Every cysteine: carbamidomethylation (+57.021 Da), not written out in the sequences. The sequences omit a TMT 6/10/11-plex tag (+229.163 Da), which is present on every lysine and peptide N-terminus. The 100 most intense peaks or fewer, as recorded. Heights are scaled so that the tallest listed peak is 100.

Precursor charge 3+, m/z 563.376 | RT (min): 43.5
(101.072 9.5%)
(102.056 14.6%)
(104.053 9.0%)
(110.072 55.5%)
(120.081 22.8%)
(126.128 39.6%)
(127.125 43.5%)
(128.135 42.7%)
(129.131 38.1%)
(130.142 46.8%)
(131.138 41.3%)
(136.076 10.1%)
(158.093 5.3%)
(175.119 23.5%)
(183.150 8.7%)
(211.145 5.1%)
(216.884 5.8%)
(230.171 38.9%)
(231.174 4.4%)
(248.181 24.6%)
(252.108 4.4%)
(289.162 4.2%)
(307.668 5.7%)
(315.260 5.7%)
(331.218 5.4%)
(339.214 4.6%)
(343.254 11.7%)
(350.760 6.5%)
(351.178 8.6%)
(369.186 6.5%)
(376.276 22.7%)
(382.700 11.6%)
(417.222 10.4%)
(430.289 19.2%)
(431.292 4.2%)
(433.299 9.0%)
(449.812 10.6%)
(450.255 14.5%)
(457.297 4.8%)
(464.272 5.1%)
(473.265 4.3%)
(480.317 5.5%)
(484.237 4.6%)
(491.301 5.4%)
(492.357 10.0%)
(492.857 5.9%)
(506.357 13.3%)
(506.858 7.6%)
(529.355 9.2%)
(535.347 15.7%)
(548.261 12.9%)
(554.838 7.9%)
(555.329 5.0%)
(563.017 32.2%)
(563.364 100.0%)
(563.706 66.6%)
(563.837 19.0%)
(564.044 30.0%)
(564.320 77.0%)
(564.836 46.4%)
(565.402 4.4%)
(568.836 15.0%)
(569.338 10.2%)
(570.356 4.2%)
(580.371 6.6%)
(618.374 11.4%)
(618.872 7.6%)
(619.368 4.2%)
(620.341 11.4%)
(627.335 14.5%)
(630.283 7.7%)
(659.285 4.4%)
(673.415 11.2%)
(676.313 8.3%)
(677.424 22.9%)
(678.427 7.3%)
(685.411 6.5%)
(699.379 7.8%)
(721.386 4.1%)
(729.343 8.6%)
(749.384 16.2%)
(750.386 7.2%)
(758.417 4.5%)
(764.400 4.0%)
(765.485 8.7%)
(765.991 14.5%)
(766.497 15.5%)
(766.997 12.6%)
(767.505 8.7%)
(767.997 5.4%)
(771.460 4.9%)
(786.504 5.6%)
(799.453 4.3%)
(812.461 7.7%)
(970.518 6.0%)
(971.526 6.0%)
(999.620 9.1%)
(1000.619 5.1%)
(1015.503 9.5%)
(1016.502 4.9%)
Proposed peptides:
  IKPTLPFGK (confidence 99%)
Mods: only the fixed ones | Theoretical neutral mass: 1687.1005 Da | Share of listed intensity explained: 30% | Bond coverage: 7 of 8 | From protein: Hematopoietic prostaglandin D synthase (Hpgds, O35543) | Residues: 42-50
Matched peaks: 120.081 is Imm-F, 126.128 is tag reporter, 127.125 is tag reporter, 128.135 is tag reporter, 129.131 is tag reporter, 130.142 is tag reporter, 131.138 is tag reporter, 230.171 is tag ion, 231.174 is tag ion M+1, 315.260 is a(1)+, 339.214 is y(4)++, 343.254 is b(1)+, 350.760 is b(2)++, 376.276 is y(1)+, 433.299 is y(2)+, 449.812 is b(4)++, 506.357 is b(5)++, 506.858 is b(5)++ M+1, 580.371 is y(3)+, 677.424 is y(4)+, 678.427 is y(4)+ M+1
Probable second peptide in the scan: AYYHLLEQVAPR (3+), giving 175.119 is y(1)+, 464.272 is b(2)+, 627.335 is b(3)+, 699.379 is y(6)+, 764.400 is b(4)+, 812.461 is y(7)+

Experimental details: The sample originates from Rattus norvegicus. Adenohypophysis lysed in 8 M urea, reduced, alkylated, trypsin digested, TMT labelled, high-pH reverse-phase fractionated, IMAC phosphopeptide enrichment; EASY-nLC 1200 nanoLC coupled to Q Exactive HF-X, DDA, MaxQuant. Digestion was done with trypsin. MS2 fragmentation method: HCD.